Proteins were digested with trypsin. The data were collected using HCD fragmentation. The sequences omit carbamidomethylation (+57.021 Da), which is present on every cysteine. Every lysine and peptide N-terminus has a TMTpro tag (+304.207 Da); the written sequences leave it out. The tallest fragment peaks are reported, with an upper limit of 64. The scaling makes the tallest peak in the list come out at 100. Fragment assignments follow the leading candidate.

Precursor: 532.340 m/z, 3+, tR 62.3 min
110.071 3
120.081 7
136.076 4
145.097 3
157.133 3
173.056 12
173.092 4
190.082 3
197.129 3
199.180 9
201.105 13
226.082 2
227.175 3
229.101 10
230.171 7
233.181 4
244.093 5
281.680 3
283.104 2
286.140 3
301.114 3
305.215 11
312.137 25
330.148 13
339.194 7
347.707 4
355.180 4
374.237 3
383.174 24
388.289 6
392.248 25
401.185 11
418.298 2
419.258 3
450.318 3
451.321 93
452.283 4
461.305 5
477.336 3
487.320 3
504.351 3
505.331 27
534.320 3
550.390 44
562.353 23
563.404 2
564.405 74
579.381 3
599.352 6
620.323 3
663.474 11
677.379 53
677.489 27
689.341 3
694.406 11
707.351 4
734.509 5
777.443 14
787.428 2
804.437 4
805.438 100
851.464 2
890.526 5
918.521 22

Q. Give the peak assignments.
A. y1 +K 451.321 | y2 +L 564.405 | y3 +I 677.489 | b1 +S 392.248 | b2 +I 505.331 | b3 +G 562.353 | b4 +D 677.379 | b5 +Q 805.438 | b6 +I 918.521 | b2-H2O 487.320 | b5-H2O 787.428 | a2 477.336 | a5 777.443 | a6 890.526 | internal-GD 173.056 | internal-II-CO 199.180 | internal-II 227.175 | internal-DQ 244.093 | internal-IGD 286.140 | internal-GDQ 301.114 | intact tag 305.215

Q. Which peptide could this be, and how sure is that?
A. SIGDQIILK
Est. probability: 99%
Close rivals: n/a